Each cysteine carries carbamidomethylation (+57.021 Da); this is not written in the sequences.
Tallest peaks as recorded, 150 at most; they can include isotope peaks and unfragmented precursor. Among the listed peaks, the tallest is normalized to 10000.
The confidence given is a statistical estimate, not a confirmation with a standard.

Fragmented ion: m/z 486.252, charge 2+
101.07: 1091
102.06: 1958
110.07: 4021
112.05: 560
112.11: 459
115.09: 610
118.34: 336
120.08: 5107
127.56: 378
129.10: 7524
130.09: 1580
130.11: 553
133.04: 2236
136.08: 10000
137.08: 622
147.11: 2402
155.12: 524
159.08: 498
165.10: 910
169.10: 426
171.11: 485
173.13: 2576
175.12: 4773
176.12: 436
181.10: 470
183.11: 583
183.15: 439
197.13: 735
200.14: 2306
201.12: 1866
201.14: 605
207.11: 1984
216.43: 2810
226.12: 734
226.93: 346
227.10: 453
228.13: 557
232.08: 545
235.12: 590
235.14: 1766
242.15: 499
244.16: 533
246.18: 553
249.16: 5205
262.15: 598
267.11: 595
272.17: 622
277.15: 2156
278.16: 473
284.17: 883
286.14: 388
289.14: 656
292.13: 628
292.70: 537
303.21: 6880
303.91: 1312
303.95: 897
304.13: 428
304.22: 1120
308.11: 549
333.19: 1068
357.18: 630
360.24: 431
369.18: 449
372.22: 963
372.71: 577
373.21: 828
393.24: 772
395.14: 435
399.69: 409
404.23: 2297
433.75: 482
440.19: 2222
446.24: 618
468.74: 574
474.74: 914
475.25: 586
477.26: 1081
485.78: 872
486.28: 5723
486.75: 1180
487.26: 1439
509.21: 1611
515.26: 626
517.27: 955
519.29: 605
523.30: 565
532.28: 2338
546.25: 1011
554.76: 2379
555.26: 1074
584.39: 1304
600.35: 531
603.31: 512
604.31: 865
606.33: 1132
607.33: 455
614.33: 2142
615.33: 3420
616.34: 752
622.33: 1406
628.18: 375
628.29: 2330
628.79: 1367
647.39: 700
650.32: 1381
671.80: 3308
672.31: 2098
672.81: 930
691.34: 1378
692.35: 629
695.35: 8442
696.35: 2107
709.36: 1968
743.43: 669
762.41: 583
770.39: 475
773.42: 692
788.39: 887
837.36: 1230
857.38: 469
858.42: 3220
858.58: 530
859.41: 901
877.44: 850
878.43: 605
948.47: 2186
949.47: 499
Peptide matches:
  IYYQAASR, 0.99
Modified residues: none | Elemental formula: C44H66N12O13 | Calculated mass: 970.4872 Da | Organism: Mus musculus | Neutral mass: 970.489 Da | Order not fixed by the main ion series: none
Fragment matches:
y1	175.12
y2	262.15
y3	333.19
y4	404.23
y5	532.28
y6	695.35
y7	858.42
b2	277.15
y5-17	515.26
b6-18	692.35
a2	249.16
imm Q	101.07
imm Y	136.08
imm Y 13C	137.08
y1 13C	176.12
y6 13C	696.35
y7 13C	859.41
Probable second peptide in the scan: ISFCADDKTDKR/3 at m/z 485.90, with b2 201.12, y2 303.21, y5 647.39, y6 762.41, y7 877.44, y8 948.47

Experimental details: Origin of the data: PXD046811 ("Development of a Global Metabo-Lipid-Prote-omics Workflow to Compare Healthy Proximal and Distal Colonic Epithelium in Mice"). The biological material was derived from Mus musculus. Conditions of this sample: genotype: wild type; health: healthy. Enzyme used for proteolysis: trypsin. MS/MS on Q Exactive HF-X, fragmentation by HCD.